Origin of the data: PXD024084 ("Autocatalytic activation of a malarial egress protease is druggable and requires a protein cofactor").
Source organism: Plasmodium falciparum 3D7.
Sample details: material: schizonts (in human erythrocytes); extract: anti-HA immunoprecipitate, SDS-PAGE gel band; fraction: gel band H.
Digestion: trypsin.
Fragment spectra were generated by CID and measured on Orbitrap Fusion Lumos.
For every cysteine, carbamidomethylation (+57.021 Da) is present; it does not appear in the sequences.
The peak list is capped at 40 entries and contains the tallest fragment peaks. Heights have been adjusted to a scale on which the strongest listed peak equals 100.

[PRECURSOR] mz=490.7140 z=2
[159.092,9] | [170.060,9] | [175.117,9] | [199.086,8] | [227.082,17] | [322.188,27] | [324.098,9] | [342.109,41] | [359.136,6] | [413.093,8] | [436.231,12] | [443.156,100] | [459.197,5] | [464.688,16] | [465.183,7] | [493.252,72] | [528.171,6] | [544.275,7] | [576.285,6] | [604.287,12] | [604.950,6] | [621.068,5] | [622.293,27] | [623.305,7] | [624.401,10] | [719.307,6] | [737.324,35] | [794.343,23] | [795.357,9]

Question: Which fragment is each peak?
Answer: 159.092 (immonium W) | 175.117 (y1) | 322.188 (y2) | 359.136 (b3) | 436.231 (y3) | 493.252 (y4) | 604.287 (y5-H2O) | 622.293 (y5) | 719.307 (y6-H2O) | 737.324 (y6) | 794.343 (y7)

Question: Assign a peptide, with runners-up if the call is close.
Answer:
#1 WGDEGNFR | 99%

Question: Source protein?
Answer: Serine-repeat antigen protein 6 (SERA6, Q9TY96), residues 841 to 848 (not unique: other genes encoding it, 1).